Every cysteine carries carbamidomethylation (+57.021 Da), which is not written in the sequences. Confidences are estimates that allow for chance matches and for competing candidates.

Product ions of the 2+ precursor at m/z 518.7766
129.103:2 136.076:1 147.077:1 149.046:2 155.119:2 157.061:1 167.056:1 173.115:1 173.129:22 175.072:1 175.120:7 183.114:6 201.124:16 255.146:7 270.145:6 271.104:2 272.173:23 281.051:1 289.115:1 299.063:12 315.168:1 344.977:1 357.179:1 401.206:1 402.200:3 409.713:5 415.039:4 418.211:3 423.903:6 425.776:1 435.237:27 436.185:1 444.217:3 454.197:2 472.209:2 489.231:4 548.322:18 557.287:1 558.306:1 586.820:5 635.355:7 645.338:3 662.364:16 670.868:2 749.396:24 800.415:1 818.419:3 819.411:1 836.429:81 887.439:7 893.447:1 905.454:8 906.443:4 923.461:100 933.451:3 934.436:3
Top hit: ISSSNLYPR
Assignment confidence: near certain, 99%
Other candidates: none found
Mods: none
Precursor error: +3.6 ppm
Bonds covered: 8 of 8
Protein: Pregnancy-specific beta-1-glycoprotein 3 (PSG3, Q16557)
Protein's organism: Homo sapiens
Observed mass: 1035.539 Da
Fragment matches:
m/z 175.120: y1
m/z 272.173: y2
m/z 435.237: y3
m/z 548.322: y4
m/z 662.364: y5
m/z 749.396: y6
m/z 836.429: y7
m/z 923.461: y8
m/z 201.124: b2
m/z 489.231: b5
m/z 255.146: y2-NH3
m/z 418.211: y3-NH3
m/z 645.338: y5-NH3
m/z 818.419: y7-H2O
m/z 409.713: y7-H2O^2
m/z 905.454: y8-H2O
m/z 906.443: y8-NH3
m/z 183.114: b2-H2O
m/z 270.145: b3-H2O
m/z 357.179: b4-H2O
m/z 472.209: b5-NH3
m/z 173.129: a2
m/z 147.077: internal SS-CO
m/z 157.061: internal SS-H2O
m/z 175.072: internal SS
m/z 271.104: internal SSN-H2O
m/z 289.115: internal SSN
m/z 315.168: internal SNL
m/z 402.200: internal SSNL
m/z 136.076: imm(Y)

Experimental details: Sample from Homo sapiens. These are HCD spectra.